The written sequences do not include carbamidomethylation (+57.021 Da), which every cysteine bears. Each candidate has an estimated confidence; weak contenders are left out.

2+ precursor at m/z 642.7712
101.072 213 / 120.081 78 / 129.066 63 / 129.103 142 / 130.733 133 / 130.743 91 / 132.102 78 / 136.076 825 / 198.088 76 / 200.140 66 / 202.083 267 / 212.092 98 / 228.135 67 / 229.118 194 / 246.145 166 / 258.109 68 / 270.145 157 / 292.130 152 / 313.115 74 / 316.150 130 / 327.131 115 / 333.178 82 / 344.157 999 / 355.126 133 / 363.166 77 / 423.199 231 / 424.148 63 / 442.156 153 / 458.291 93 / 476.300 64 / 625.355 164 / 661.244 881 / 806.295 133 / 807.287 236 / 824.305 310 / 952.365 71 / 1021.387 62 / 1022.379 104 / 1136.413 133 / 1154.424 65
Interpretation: QENSSDYQSNL
Confidence in the match: confident
Other contenders: none
Mods: none | Chemical formula: C51H77N15O24 | Monoisotopic mass: 1283.5266 Da | Mass error: +1.0 ppm | Cleavages seen: 6 of 10 | Protein match: Heterogeneous nuclear ribonucleoprotein H2 (HNRNPH2, P55795) | Protein positions: 438-448 | Precursor neutral mass: 1283.528 Da | Order not fixed by the main ion series: Q1-E2, N3-D6
Marked peaks: a1 (101.07); y1 (132.10); Imm-Y (136.08); internal-NS (202.08); y2-18 (228.14); y2-17 (229.12); y2 (246.15); b2 (258.11); internal-YQ (292.13); y3-17 (316.15); y3 (333.18); a3 (344.16); b3-17 (355.13); b4-17 (442.16); b6 (661.24); b7-18 (806.30); b7-17 (807.29); b7 (824.31); b8 (952.37); b9-18 (1021.39); b9-17 (1022.38); b10-17 (1136.41)

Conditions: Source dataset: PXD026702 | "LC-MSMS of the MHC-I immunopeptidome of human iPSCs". In terms of species, the sample is from Homo sapiens. The study profiles MHC class I-presented peptides of human induced pluripotent stem cells to find pluripotency-associated peptides that could serve as shared tumor-specific antigens. Three iPSC lines were analysed either untreated or after interferon gamma treatment to raise MHC-I levels, each in two technical injections. Sample details: strain: Fibro-iPSC; material: cells; treatment: untreated; extract: MHC class I immunoprecipitation (W6/32). The workflow contained no protease digestion step. The data come from Q Exactive HF.